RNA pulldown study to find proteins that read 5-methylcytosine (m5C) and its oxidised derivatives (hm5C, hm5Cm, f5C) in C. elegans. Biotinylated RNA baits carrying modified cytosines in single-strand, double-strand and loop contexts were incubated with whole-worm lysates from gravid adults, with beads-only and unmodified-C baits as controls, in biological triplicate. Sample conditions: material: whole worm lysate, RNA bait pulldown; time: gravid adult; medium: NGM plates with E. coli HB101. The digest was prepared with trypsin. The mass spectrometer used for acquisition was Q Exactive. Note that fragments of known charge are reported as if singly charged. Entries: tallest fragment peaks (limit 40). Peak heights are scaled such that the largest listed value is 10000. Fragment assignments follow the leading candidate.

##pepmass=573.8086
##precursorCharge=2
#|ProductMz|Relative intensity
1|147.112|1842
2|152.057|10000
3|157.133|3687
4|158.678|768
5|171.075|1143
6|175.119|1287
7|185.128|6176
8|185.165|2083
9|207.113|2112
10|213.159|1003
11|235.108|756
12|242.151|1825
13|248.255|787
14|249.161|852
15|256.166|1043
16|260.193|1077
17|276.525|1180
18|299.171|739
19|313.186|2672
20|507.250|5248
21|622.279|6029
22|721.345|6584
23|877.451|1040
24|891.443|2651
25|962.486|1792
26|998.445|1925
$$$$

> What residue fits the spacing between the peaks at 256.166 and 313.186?
The peaks are 57.020 apart, matching glycine (G) with residue mass 57.021.

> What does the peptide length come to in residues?
12 residues.

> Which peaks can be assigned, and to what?
y1	175.12
y5	507.25
y6	622.28
y7	721.35
y9	891.44
y10	962.49
b2	185.13
b3	256.17
b4	313.19
a2	157.13
internal-IV-CO	185.17
internal-IV	213.16
internal-LAG	242.15

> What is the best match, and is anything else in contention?
* ALAGIVN(+0.98)TSSGR (prob. 99%)

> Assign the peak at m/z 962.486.
At m/z 962.486: y10, corresponding to the last 10 residues (AGIVNTSSGR), charge 1+.

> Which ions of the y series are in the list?
y1, y5, y6, y7, y9 and y10.